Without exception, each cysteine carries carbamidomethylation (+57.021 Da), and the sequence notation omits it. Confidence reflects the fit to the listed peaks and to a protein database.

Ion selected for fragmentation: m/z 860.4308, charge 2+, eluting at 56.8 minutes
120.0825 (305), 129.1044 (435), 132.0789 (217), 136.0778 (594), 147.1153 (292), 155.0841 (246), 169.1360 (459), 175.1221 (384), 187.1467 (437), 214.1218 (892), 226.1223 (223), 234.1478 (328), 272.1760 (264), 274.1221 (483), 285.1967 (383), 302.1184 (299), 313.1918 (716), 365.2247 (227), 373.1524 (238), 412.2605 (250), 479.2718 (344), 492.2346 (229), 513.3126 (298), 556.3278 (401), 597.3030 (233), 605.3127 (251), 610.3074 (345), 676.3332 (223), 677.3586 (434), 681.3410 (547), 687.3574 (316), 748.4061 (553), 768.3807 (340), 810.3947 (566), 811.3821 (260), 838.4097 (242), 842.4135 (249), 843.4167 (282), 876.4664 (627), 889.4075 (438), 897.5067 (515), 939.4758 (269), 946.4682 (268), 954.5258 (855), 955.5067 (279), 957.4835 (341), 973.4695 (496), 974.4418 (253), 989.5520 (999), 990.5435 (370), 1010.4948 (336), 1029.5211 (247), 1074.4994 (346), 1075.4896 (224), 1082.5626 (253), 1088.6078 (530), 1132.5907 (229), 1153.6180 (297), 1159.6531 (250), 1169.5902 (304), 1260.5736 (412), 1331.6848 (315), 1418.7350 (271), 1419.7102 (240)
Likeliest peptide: DWSN[+0.9840]GAVLQASSQLSR, very likely
Modified residues: deamidation on N4; Elemental formula: C72H114N22O27; Mass error: +14.3 ppm; Explained intensity: 26%; Source protein: Transcriptional repressor p66-alpha (GATAD2A, Q86YP4); Location: 517-532; Protein's organism: Homo sapiens; Precursor neutral mass: 1718.847 Da; Order not fixed by the main ion series: D1-W2, N4-G5, S11-S15
Fragment ions:
y1+	175.1221
y6+	677.3586
y7+	748.4061
y8+	876.4664
y9+	989.5520
y10+	1088.6078
y11+	1159.6531
y13+	1331.6848
y14+	1418.7350
b2+	302.1184
a2+	274.1221
int LQA	313.1918
int AVLQ	412.2605

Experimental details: The biological material was derived from Homo sapiens. Sample conditions: strain: HK-2; material: cells; treatment: sodium oxalate. Proteolytic enzyme: trypsin. The measurements used Q Exactive as the mass spectrometer and HCD for fragmentation.